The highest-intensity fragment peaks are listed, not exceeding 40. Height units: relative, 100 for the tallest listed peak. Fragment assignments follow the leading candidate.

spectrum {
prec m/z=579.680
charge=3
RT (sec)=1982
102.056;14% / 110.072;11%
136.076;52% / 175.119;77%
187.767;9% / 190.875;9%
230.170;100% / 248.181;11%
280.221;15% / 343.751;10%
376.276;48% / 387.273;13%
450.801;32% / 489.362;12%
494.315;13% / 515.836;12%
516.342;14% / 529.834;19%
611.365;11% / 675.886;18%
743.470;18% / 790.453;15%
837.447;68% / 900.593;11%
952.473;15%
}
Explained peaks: 175.119 is y1 +R; 387.273 is y3 +VI; 837.447 is y7; 952.473 is y8 +D; 343.751 is b2 2+ +[+229.1629]-K[+229.1629]V; 900.593 is b4 +VD; 450.801 is b4 2+; 494.315 is b5 2+ +S; 529.834 is b6 2+ +A; 611.365 is b7 2+ +Y; 675.886 is b8 2+ +E; 102.056 is imm(E); 136.076 is imm(Y); 230.170 is whole tag
Candidate sequences:
  [+229.1629]-K[+229.1629]VVDSAYEVIR: near certain, 99%
Modifications: a TMT 6/10/11-plex tag on the N-terminus and a TMT 6/10/11-plex tag on K1 | Formula: C73[13C]8H135N17[15N]2O22 | Calculated mass: 1736.0238 Da | Intensity explained: 72% | Backbone bonds with an ion: 8 of 10 | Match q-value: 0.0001 | From protein: L-lactate dehydrogenase B-B chain (ldhbb, Q6DGK2) | Position in protein: 234-244 | Organism: Danio rerio | Residues whose order the peaks leave open: K1-V2, V9-I10

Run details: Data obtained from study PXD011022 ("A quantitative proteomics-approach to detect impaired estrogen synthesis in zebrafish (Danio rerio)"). In terms of species, the sample is from Danio rerio. Experimental condition: material: liver; time: 21 days exposure. Cleaved with trypsin. The data come from Q Exactive.